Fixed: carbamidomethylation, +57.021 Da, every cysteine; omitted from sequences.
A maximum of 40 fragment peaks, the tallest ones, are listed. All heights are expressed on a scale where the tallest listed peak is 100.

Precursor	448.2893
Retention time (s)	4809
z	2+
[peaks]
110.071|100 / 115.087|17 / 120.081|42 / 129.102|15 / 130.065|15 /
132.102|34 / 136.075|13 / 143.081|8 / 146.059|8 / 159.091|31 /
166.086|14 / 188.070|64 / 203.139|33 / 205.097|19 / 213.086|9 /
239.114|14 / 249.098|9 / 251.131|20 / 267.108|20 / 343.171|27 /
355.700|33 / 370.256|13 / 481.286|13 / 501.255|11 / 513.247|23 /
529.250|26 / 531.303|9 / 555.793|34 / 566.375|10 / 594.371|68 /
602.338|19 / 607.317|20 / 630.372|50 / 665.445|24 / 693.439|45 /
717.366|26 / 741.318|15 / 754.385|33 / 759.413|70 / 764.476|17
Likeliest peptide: GRAPVLVAL
Assignment confidence: highly likely, 90%
Alternatives: RGVPALVAL [less likely, 10%]
Another sequence also explains some of the peaks.
Chemical formula: C41H74N12O10 | Calculated mass: 894.5651 Da | Error: -1.2 ppm | Intensity explained: 23% | Bond coverage: 4 of 8 | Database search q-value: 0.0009 | Order taken from the database: G1-V5
Annotation for the first candidate:
132.102 y1
203.139 y2
481.286 b5
594.371 b6
693.439 b7
764.476 b8
566.375 a6
665.445 a7

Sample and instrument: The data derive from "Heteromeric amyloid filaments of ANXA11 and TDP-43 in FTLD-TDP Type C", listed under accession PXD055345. The sample was taken from Homo sapiens. Recorded for this sample: material: prefrontal cortex, sarkosyl-insoluble filament extract; clinical group: FTLD-TDP type C; extract: sarkosyl-insoluble, chymotrypsin digest; fraction: 4. Protease used: chymotrypsin. Tandem mass spectra were obtained on Q Exactive Plus by means of HCD fragmentation.